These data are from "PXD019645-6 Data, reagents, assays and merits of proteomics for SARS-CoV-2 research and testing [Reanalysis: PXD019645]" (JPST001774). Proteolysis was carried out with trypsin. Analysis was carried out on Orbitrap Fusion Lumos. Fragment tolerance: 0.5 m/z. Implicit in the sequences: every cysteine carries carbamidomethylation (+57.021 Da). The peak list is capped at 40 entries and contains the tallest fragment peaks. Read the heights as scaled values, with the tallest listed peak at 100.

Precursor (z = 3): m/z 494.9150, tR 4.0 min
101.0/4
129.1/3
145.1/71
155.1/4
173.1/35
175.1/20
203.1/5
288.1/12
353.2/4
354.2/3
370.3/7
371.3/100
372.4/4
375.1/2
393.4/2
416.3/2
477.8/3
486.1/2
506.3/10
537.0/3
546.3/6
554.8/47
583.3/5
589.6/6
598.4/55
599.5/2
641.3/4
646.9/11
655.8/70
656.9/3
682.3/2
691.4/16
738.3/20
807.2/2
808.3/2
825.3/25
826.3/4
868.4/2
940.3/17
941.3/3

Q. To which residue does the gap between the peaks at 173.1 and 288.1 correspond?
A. Subtraction gives 115.0, which matches the residue mass of aspartate (D) (115.0).

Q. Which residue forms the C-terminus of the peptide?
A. R, arginine.

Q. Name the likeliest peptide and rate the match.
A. TADSPGSGARPDPVR (prob. 99%)

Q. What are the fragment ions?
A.
  145.1 a2
  155.1 b2-H2O
  173.1 b2
  175.1 y1
  288.1 b3
  353.2 y3-H2O
  371.3 y3
  372.4 y3 M+1
  375.1 b4
  477.8 y9++
  486.1 y4
  506.3 y10++
  554.8 y11++
  583.3 y5
  598.4 y12++
  646.9 y13-H2O++
  655.8 y13++
  682.3 y14-H2O++
  691.4 y14++